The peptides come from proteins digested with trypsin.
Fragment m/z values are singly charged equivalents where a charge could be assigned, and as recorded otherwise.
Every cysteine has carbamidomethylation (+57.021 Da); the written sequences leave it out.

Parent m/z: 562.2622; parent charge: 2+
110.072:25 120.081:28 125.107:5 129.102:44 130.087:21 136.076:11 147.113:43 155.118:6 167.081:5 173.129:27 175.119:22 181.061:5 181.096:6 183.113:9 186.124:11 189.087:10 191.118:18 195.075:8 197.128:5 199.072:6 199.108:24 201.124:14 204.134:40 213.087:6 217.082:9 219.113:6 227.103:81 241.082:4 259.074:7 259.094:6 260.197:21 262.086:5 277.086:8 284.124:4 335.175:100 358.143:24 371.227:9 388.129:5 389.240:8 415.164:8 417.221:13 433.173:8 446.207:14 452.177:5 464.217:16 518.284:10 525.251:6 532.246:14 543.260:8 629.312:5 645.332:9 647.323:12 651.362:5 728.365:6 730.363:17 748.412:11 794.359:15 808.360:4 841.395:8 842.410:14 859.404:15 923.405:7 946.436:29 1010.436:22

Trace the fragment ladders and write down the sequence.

The neutral mass calculated from the precursor m/z 562.2622 and charge 2+ is 1122.510 Da.

y series, reading in from the C-terminus, initial value water plus a proton (19.018):
y1 147.113: +128.095 = K
y2 260.197: +113.084 = L/I
y3 389.240: +129.043 = E
y4 518.284: +129.044 = E
y5 647.323: +129.039 = E
y6 794.359: +147.036 = M(+15.99)
y7 923.405: +129.046 = E
y8 1010.436: +87.031 = S
MH+ - last y ion: 113.08 = L/I

The spectrum matches LSEM[+15.9949]EEELK, whose calculated mass is 1122.511 Da. The mass differences alone cannot distinguish L from I.

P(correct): 99%
Annotated peaks: 147.113 -> y1; 260.197 -> y2; 389.240 -> y3; 518.284 -> y4; 647.323 -> y5; 794.359 -> y6; 923.405 -> y7; 1010.436 -> y8; 201.124 -> b2; 129.102 -> y1-H2O; 130.087 -> y1-NH3; 371.227 -> y3-H2O; 629.312 -> y5-H2O; 730.363 -> y6-CH4SO; 859.404 -> y7-CH4SO; 946.436 -> y8-CH4SO; 183.113 -> b2-H2O; 173.129 -> a2